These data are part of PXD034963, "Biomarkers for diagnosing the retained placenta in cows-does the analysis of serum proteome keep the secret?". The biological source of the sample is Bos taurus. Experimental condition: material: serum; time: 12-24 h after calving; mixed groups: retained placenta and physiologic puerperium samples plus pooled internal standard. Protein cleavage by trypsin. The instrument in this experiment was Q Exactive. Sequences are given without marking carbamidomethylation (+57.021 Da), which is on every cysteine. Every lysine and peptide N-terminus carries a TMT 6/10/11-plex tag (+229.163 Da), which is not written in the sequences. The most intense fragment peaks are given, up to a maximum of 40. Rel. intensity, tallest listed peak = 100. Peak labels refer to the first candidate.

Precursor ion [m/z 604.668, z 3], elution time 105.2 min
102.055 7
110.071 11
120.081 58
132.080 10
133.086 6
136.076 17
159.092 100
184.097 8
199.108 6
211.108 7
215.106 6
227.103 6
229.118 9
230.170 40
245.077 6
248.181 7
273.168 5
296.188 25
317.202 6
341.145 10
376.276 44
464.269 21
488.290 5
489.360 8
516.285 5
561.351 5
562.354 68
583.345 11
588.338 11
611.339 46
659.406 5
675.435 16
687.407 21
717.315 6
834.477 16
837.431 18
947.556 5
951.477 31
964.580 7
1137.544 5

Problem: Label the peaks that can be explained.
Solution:
mz,ion
376.28,y1+ +K
562.35,y2+ +W
675.44,y3+ +L
488.29,y5++ +NW
317.20,b1+ +S
464.27,b2+ +F
611.34,b3+ +F
837.43,b5+ +PE
951.48,b6+ +N
1137.54,b7+ +W
273.17,y2-NH3++
583.35,a3+
199.11,internal PE-CO
227.10,internal PE
341.15,internal PEN
102.06,imm(E)
120.08,imm(F)
159.09,imm(W)
230.17,whole tag

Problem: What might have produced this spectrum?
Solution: {"SFFPENWLWK": 0.99}

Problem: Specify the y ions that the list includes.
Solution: y1, y2, y3 and y5.

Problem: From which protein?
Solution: Complement C4 (C4, P01030), residues 774 to 783 (other genes whose proteins hold it: 1).

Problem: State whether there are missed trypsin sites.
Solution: None present.